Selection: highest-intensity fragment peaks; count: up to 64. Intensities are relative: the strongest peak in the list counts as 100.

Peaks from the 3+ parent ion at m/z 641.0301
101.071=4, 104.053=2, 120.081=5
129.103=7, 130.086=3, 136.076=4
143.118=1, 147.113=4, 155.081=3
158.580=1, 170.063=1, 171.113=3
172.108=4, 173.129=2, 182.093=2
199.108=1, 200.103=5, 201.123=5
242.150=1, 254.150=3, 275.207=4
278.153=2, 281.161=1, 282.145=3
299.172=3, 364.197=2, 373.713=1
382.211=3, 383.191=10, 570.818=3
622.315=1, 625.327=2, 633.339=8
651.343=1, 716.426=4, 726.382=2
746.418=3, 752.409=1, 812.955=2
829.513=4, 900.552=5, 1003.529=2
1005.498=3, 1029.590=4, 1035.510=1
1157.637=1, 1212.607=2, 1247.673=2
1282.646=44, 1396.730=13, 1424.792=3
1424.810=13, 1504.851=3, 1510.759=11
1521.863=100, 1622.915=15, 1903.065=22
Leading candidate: QAVTPPGLQEAINDLVKK (very strong)
Error: +0.2 ppm
Intensity explained: 64%
Cleavages seen: 11 of 17
Source protein: Phosphoacetylglucosamine mutase (PGM3, O95394)
Protein's organism: Homo sapiens
Neutral mass: 1920.068 Da
Fragment ions:
y14	1521.863
y15	1622.915
y13	1424.810
b4-17	383.191
b7-18	633.339
y1-18	129.103
internal VT	201.123
b2	200.103
y8	900.552
y1	147.113
a1	101.071
a2	172.108
y9	1029.590
y2	275.207
y6	716.426
y7	829.513
b3-17	282.145
b8-18	746.418
b4-18	382.211
b3	299.172
y10-17^2	570.818
y1-17	130.086
internal AV	171.113
internal PG	155.081
internal VT-28	173.129
b10-18	1003.529
b2-18	182.093
b3-18	281.161
internal AV-28	143.118
b7	651.343
internal PPGLQE	622.315
internal LQ	242.150
internal TP	199.108

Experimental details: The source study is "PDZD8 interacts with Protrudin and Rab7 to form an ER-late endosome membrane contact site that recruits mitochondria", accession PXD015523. Sample organism: Homo sapiens. The study identifies interaction partners of the ER protein PDZD8 and of Protrudin (ZFYVE27) to characterise an ER–late endosome membrane contact site. Endogenous proteins were immunoprecipitated from crosslinked HCT116 cells with anti-PDZD8 or anti-Protrudin antibodies, or without antibody as control, in three biological replicates each, and analysed by label-free mass spectrometry. Experimental condition: strain: HCT116; material: cells; treatment: DSP crosslinking; extract: immunoprecipitation, on-bead tryptic digest. The proteins were cleaved with trypsin. Note that the instrument was Q Exactive Plus. The software merged each recognised isotope cluster into one peak at charge 1.